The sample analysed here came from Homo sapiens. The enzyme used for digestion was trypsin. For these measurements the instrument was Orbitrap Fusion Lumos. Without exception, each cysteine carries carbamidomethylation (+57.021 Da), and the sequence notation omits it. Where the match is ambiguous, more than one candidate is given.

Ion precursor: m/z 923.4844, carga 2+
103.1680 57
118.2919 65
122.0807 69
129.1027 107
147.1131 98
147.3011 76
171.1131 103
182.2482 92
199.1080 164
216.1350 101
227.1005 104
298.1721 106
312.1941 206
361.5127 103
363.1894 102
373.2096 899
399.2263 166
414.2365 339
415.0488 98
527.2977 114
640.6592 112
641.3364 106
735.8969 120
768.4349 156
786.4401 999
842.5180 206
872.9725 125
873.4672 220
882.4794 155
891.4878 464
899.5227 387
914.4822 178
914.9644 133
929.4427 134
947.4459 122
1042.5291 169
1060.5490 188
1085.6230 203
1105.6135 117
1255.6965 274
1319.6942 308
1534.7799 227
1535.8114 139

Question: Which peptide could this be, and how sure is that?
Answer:
* TPLSQSM(+15.99)SVLPTSKPEK (prob. 0.99)

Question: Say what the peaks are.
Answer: y1 (147.1131); y3 (373.2096); y7 (786.4401); y8 (899.5227); y10 (1085.6230); y12 (1319.6942); y14 (1534.7799); y16 2+ (872.9725); b2 (199.1080); b3 (312.1941); b4 (399.2263); b9 (947.4459); b10 (1060.5490); y1-H2O (129.1027); y7-H2O (768.4349); y12-CH4SO (1255.6965); b9-H2O (929.4427); b10-H2O (1042.5291); a2 (171.1131); parent-CH4SO 2+ (891.4878); parent-H2O 2+ (914.4822); parent-NH3 2+ (914.9644); int. SK (216.1350); int. PTSK (414.2365); y16 2+ M+1 (873.4672)